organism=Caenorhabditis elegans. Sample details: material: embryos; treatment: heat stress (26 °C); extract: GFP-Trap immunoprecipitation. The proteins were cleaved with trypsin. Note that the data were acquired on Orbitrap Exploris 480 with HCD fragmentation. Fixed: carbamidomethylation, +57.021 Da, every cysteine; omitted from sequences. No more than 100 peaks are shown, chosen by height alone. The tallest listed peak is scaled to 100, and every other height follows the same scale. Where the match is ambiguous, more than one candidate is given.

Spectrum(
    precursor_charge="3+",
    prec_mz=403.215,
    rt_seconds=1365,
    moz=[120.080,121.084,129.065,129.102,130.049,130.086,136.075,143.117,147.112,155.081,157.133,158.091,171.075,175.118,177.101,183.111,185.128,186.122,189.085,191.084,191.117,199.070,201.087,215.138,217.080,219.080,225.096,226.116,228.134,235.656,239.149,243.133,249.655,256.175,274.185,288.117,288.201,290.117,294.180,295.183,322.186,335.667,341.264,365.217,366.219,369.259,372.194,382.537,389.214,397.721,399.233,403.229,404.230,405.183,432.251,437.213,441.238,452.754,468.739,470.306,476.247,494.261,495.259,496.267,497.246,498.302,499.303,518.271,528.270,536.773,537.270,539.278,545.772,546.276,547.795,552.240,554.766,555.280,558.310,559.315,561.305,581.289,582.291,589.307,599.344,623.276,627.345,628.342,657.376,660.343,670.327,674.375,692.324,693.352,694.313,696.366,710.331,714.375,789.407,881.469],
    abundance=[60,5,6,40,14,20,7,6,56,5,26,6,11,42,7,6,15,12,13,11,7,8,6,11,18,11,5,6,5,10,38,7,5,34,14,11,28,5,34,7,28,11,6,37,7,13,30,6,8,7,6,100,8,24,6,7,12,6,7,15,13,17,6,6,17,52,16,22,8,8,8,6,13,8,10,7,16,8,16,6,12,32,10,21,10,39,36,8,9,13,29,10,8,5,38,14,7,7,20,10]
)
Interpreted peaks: 147.112 -> y1 +K | 294.180 -> y2 +F | 365.217 -> y3 +A | 183.111 -> y3++ | 494.261 -> y4 +E | 581.289 -> y5 +S | 710.331 -> y6 +E | 256.175 -> b2 +VR | 369.259 -> b3 +L | 498.302 -> b4 +E | 249.655 -> b4++ | 627.345 -> b5 +E | 714.375 -> b6 +S | 129.102 -> y1-H2O | 130.086 -> y1-NH3 | 476.247 -> y4-H2O | 692.324 -> y6-H2O | 545.772 -> y9-H2O++ | 239.149 -> b2-NH3 | 120.080 -> b2-NH3++ | 696.366 -> b6-H2O | 341.264 -> a3 | 470.306 -> a4 | 599.344 -> a5 | 288.117 -> int. SEA | 399.233 -> int. RLE | 295.183 -> y2 isotope | 366.219 -> y3 isotope | 495.259 -> y4 isotope | 499.303 -> b4 isotope | 546.276 -> y9-H2O++ isotope | 582.291 -> y5 isotope
Putative IDs:
* VRLEESEAFK (99%)
Calculated mass: 1206.6245 Da
Backbone bonds with an ion: 8 of 9
From protein: Uso1_p115_head domain-containing protein (uso-1, G5EGG0)
Protein positions: 760-769
Measured neutral mass: 1206.623 Da
Residues the ladder does not order: V1-R2